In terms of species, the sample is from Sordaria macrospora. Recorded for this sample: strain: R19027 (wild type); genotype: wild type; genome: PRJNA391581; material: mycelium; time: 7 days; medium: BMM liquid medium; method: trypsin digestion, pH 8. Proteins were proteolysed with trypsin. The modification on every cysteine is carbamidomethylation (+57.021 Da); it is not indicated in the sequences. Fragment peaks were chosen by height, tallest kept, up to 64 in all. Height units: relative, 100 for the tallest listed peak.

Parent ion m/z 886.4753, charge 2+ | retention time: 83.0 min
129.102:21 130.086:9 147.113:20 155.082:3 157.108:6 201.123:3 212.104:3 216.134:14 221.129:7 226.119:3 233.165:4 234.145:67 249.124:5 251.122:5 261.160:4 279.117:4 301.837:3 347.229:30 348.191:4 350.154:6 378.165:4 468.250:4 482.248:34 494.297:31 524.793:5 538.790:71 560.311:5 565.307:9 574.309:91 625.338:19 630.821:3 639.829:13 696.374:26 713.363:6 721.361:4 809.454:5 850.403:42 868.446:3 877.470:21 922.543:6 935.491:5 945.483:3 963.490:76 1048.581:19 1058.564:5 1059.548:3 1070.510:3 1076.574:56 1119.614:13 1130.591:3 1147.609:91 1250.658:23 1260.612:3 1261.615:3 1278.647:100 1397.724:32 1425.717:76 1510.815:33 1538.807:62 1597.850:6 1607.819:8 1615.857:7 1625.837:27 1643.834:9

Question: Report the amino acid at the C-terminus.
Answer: Lysine [K].

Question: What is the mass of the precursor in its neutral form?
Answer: 1770.936 Da = 2 × (m/z − 1.00728).

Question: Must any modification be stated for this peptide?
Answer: Modifications to report: none.

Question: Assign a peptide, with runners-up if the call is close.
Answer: RQFTSTELIAMFLSK
Estimated confidence: 0.99
Competing matches: none

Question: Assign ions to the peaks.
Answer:
- 129.102: y(1)-H2O
- 130.086: y(1)-NH3
- 147.113: y(1)
- 201.123: LS internal
- 216.134: y(2)-H2O
- 221.129: FT-CO internal
- 233.165: FL-CO internal
- 234.145: y(2)
- 249.124: FT internal
- 251.122: MF-CO internal
- 261.160: FL internal
- 279.117: MF internal
- 347.229: y(3)
- 348.191: FLS internal
- 350.154: AMF internal
- 482.248: b(8)++
- 494.297: y(4)
- 538.790: b(9)++
- 565.307: b(10)-H2O++
- 574.309: b(10)++
- 625.338: y(5)
- 630.821: b(11)-H2O++
- 639.829: b(11)++
- 696.374: y(6)
- 713.363: b(12)++
- 721.361: b(6)
- 809.454: y(7)
- 850.403: b(7)
- 877.470: p-H2O++
- 922.543: y(8)
- 935.491: a(8)
- 945.483: b(8)-H2O
- 963.490: b(8)
- 1048.581: a(9)
- 1058.564: b(9)-H2O
- 1059.548: b(9)-NH3
- 1076.574: b(9)
- 1119.614: a(10)
- 1130.591: b(10)-NH3
- 1147.609: b(10)
- 1250.658: a(11)
- 1261.615: b(11)-NH3
- 1278.647: b(11)
- 1397.724: a(12)
- 1425.717: b(12)
- 1510.815: a(13)
- 1538.807: b(13)
- 1597.850: a(14)
- 1607.819: b(14)-H2O
- 1625.837: b(14)

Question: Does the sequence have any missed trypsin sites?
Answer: Count: 1. Location: after R1.